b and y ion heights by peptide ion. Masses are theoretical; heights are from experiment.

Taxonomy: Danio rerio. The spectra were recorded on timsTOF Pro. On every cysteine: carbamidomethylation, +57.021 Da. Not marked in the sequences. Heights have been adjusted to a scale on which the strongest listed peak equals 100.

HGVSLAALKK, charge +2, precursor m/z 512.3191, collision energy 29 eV
-----
195.088[10] = b2
275.208[30] = y2
294.156[14] = b3
381.188[14] = b4
388.292[12] = y3
459.329[17] = y4
494.272[32] = b5
530.366[12] = y5
565.309[61] = b6
636.346[100] = b7
643.450[11] = y6
730.482[17] = y7
749.430[64] = b8
829.551[9] = y8
877.525[12] = b9
886.572[22] = y9
-----

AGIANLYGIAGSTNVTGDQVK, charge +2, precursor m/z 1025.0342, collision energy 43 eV
-----
246.181[86] = y2
313.187[75] = b4
374.240[54] = y3
427.230[68] = b5
489.267[100] = y4
540.314[89] = b6
546.288[85] = y5
647.336[83] = y6
703.377[63] = b7
746.404[49] = y7
760.399[46] = b8
860.447[32] = y8
873.483[69] = b9
944.520[83] = b10
961.495[40] = y9
1001.541[20] = b11
1048.527[43] = y10
1105.548[48] = y11
1176.585[43] = y12
1289.670[18] = y13
1346.691[17] = y14
1509.754[32] = y15
-----

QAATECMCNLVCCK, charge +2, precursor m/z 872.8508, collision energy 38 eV
-----
271.140[73] = b3
307.143[19] = y2
372.188[10] = b4
467.174[100] = y3
501.230[30] = b5
566.242[31] = y4
661.261[21] = b6
679.327[40] = y5
792.302[21] = b7
952.332[17] = b8
953.400[70] = y7
1084.441[7] = y8
1179.459[16] = b10
1373.514[7] = y10
1545.599[18] = y12
-----

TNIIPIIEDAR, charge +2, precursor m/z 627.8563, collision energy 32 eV
-----
216.098[43] = b2
246.156[18] = y2
329.182[100] = b3
361.183[31] = y3
442.266[20] = b4
490.226[17] = y4
539.319[23] = b5
603.310[23] = y5
716.394[13] = y6
813.446[22] = y7
926.531[11] = y8
1009.556[19] = b9
1039.615[19] = y9
-----

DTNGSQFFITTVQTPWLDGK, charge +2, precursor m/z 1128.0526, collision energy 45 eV
-----
319.161[14] = y3
331.125[11] = b3
388.146[7] = b4
432.245[28] = y4
475.178[9] = b5
603.237[20] = b6
618.325[17] = y5
715.377[100] = y6
750.305[39] = b7
816.425[44] = y7
897.374[34] = b8
944.484[36] = y8
1010.458[32] = b9
1043.552[15] = y9
1111.505[9] = b10
1144.600[21] = y10
1212.553[17] = b11
1245.647[24] = y11
1311.622[16] = b12
1358.731[3] = y12
1439.680[3] = b13
1505.800[9] = y13
1652.868[3] = y14
-----

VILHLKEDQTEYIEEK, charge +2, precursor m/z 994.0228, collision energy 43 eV
-----
276.155[59] = y2
405.198[88] = y3
463.303[100] = b4
518.282[38] = y4
576.387[73] = b5
681.345[24] = y5
704.482[15] = b6
810.388[51] = y6
833.524[50] = b7
911.436[43] = y7
948.551[13] = b8
1039.494[28] = y8
1154.521[10] = y9
1177.658[13] = b10
1283.564[10] = y10
1411.659[76] = y11
-----

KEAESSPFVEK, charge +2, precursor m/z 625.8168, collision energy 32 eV
-----
258.145[72] = b2
276.155[23] = y2
329.182[42] = b3
375.224[100] = y3
458.225[22] = b4
522.292[62] = y4
545.257[26] = b5
619.345[41] = y5
632.289[9] = b6
706.377[39] = y6
729.341[32] = b7
793.409[81] = y7
876.410[70] = b8
922.452[38] = y8
975.478[13] = b9
993.489[62] = y9
1104.521[22] = b10
1122.531[26] = y10
-----

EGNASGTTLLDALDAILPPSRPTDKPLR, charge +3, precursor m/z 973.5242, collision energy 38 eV
-----
301.114[100] = b3
372.151[42] = b4
459.183[38] = b5
513.351[89] = y4
617.253[51] = b7
632.362[89] = y11^2
688.904[40] = y12^2
718.300[12] = b8
745.446[53] = y13^2
831.384[56] = b9
838.478[33] = y15^2
895.020[30] = y16^2
930.539[12] = y17^2
944.468[92] = b10
988.052[81] = y18^2
1044.594[49] = y19^2
1101.136[32] = y20^2
1151.660[27] = y21^2
1230.695[12] = y23^2
1243.616[12] = b13
1274.211[30] = y24^2
-----

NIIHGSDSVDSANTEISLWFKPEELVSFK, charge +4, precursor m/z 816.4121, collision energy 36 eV
-----
294.181[50] = y2
381.213[47] = y3
462.233[87] = b9^2
474.755[86] = y8^2
478.277[39] = b4
535.299[35] = b5
538.803[27] = y9^2
598.781[34] = b12^2
622.331[9] = b6
705.377[58] = y11^2
706.326[42] = b14^2
737.358[40] = b7
761.919[26] = y12^2
770.847[42] = b15^2
824.390[50] = b8
861.977[100] = y14^2
923.458[10] = b9
926.498[47] = y15^2
927.447[14] = b18^2
948.504[9] = y8
1034.043[36] = y17^2
1038.485[9] = b10
1069.562[10] = y18^2
1076.599[22] = y9
1113.078[9] = y19^2
1125.517[10] = b11
1170.592[39] = y20^2
1196.554[36] = b12
1310.597[24] = b13
-----